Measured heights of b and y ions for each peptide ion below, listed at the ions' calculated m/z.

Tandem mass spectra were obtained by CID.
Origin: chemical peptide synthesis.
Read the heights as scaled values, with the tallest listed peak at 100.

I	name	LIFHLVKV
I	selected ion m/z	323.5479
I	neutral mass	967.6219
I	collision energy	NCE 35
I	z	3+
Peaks
118.086:1 "y1"
227.175:17 "b2"
229.670:2 "y4++"
246.181:25 "y2"
256.155:2 "b4++"
298.200:2 "y5++"
345.250:1 "y3"
371.734:100 "y6++"
428.276:26 "y7++"
458.334:3 "y4"

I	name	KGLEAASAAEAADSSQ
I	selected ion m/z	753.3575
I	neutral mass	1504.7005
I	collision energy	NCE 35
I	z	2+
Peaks
234.108:14 "y2"
299.208:2 "b3"
321.140:12 "y3"
364.701:2 "b8++"
400.219:6 "b9++"
428.250:10 "b4"
436.167:26 "y4"
499.287:14 "b5"
500.259:10 "b11++"
507.205:29 "y5"
535.777:8 "b12++"
570.325:45 "b6"
578.242:59 "y6"
593.291:17 "b13++"
636.807:25 "b14++"
657.357:34 "b7"
680.323:18 "b15++"
707.284:45 "y7"
728.394:54 "b8"
778.321:38 "y8"
799.431:65 "b9"
849.358:18 "y9"
928.473:100 "b10"
936.391:34 "y10"
999.511:70 "b11"
1007.428:17 "y11"
1070.548:98 "b12"
1078.465:14 "y12"
1185.575:57 "b13"
1207.507:4 "y13"
1272.607:53 "b14"
1359.639:56 "b15"

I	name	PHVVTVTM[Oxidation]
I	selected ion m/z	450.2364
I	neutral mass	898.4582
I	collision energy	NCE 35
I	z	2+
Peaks
166.053:34 "y1"
217.132:1 "b4++"
235.119:8 "b2"
267.101:100 "y2"
267.655:8 "b5++"
334.187:6 "b3"
366.169:18 "y3"
367.713:35 "b7++"
401.710:2 "y7++"
433.256:43 "b4"
467.217:24 "y4"
534.303:17 "b5"
566.285:7 "y5"
633.372:77 "b6"
665.354:2 "y6"
734.420:46 "b7"

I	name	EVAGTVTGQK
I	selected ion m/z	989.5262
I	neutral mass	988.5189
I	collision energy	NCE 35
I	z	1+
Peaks
332.193:24 "y3"
433.241:98 "y4"
458.225:7 "b5"
532.309:34 "y5"
557.293:10 "b6"
633.357:17 "y6"
658.341:8 "b7"
690.378:68 "y7"
715.362:5 "b8"
761.415:100 "y8"
843.421:15 "b9"
860.484:27 "y9"

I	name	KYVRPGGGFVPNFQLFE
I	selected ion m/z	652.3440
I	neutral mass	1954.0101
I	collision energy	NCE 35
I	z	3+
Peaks
295.129:25 "y2"
408.213:7 "y3"
531.298:67 "b10++"
536.271:5 "y4"
636.846:3 "b12++"
710.380:8 "b13++"
774.410:38 "b14++"
830.952:100 "b15++"
894.436:20 "y7"
904.486:79 "b16++"

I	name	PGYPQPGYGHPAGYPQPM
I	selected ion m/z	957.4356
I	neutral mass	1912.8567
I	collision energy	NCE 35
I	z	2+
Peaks
318.145:3 "b3"
415.198:1 "b4"
472.222:24 "y4"
527.742:1 "y10++"
543.256:18 "b5"
611.786:3 "b12++"
635.286:6 "y5"
640.309:11 "b6"
686.311:5 "y13++"
692.307:5 "y6"
697.330:3 "b7"
721.828:27 "b14++"
763.344:1 "y7"
770.354:5 "b15++"
798.867:19 "y15++"
834.384:86 "b16++"
860.397:61 "y8"
880.398:9 "y16++"
882.910:7 "b17++"
908.909:1 "y17++"
917.415:4 "b9"
997.456:4 "y9"
1054.477:84 "y10"
1151.527:2 "b11"
1217.541:4 "y11"
1222.564:21 "b12"
1274.562:3 "y12"
1279.585:14 "b13"
1371.615:64 "y13"
1442.649:100 "b14"
1539.702:2 "b15"
1596.726:9 "y15"
1667.760:14 "b16"

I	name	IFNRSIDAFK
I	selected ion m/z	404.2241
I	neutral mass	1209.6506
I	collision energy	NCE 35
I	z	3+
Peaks
147.113:2 "y1"
261.160:9 "b2"
294.181:1 "y2"
365.218:6 "y3"
366.214:6 "b6++"
418.735:1 "y7++"
423.727:3 "b7++"
475.756:71 "y8++"
480.245:11 "y4"
532.780:2 "b9++"
549.291:100 "y9++"
593.329:1 "y5"

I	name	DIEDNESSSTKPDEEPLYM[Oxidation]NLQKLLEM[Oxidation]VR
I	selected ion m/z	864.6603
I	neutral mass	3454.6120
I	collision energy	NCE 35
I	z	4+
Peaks
550.265:1 "y4"
593.988:8 "y14+++"
663.349:1 "y5"
716.273:3 "b6"
750.710:13 "y18+++"
785.410:3 "y12++"
793.408:6 "y19+++"
803.305:3 "b7"
827.091:3 "y20+++"
838.842:2 "b15++"
841.952:2 "y13++"
856.101:3 "y21+++"
885.112:5 "y22+++"
890.337:14 "b8"
914.123:15 "y23+++"
955.000:2 "y15++"
957.137:9 "y24+++"
1012.473:2 "b26+++"
1019.521:2 "y16++"
1025.442:2 "b18++"
1033.493:23 "y26+++"
1061.485:1 "b27+++"
1076.508:69 "y27+++"
1077.035:100 "y17++"
1078.417:5 "b10"
1125.561:12 "y18++"
1206.512:2 "b11"